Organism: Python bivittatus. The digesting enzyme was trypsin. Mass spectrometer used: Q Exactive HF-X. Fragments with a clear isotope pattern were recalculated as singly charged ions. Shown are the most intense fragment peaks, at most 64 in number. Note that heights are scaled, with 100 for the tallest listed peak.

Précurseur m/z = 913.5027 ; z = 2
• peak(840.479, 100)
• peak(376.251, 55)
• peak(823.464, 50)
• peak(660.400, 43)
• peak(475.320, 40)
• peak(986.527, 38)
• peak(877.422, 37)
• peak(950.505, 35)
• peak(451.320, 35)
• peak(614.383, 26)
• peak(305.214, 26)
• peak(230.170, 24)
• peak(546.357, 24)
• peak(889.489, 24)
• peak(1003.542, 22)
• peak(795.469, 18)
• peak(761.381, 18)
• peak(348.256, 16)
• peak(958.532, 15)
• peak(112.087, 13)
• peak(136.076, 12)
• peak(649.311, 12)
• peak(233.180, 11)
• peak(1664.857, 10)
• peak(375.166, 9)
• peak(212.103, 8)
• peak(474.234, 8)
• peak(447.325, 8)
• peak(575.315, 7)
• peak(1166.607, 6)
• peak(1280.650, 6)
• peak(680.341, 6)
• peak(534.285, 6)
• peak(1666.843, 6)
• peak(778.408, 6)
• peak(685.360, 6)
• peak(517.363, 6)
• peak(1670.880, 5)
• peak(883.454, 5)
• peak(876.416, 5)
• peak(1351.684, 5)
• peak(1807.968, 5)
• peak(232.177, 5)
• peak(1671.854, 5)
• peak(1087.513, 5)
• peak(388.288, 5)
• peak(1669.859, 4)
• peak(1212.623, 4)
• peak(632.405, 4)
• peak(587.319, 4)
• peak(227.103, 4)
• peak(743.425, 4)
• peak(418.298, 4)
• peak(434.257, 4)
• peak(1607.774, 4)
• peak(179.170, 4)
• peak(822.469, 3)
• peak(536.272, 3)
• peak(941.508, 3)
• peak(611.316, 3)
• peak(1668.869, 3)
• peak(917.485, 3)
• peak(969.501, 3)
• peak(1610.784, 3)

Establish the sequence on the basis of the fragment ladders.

The precursor is at m/z 913.5027, its charge is 2+, and its neutral mass is 1824.991 Da.

y series | from C-terminus | start H2O + H+ (19.018):
y1 451.320: +432.302 = K(+304.21)
y2 614.383: +163.063 = Y
y3 743.425: +129.042 = E
y4 840.479: +97.054 = P
y5 1003.542: +163.063 = Y
y6 1166.607: +163.065 = Y
y7 1280.650: +114.043 = N
y8 1351.684: +71.034 = A
From the final y ion to the whole peptide (MH+): 474.31 = possibly A + V, or G + L/I, after taking off the terminal +304.21

From a start of one proton (1.007), the b ions read from the N-terminal end:
b1 376.251: +375.244 = A with the terminal +304.21
b2 475.320: +99.069 = V
b3 546.357: +71.037 = A
b4 660.400: +114.043 = N
b5 823.464: +163.064 = Y
b6 986.527: +163.063 = Y
b8 1212.623: +226.096 = possibly E + P
How far from the last b ion to MH+ minus water? 595.36 = possibly K(+304.21) + Y

The sequence assigned to this spectrum is [TMTpro]-AVANYYPEYK[TMTpro], and its computed mass is 1824.991 Da.

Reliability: almost certain, 99%
Explained peaks: {"136.08": "imm. Y", "227.10": "PE internal", "305.21": "tag ion", "348.26": "a1", "376.25": "b1", "447.33": "a2", "451.32": "y1", "475.32": "b2", "546.36": "b3", "614.38": "y2", "632.41": "a4", "660.40": "b4", "743.43": "y3", "795.47": "a5", "822.47": "y4-H2O", "823.46": "b5", "840.48": "y4", "958.53": "a6", "969.50": "b6-NH3", "986.53": "b6", "1003.54": "y5", "1166.61": "y6", "1212.62": "b8", "1280.65": "y7", "1351.68": "y8"}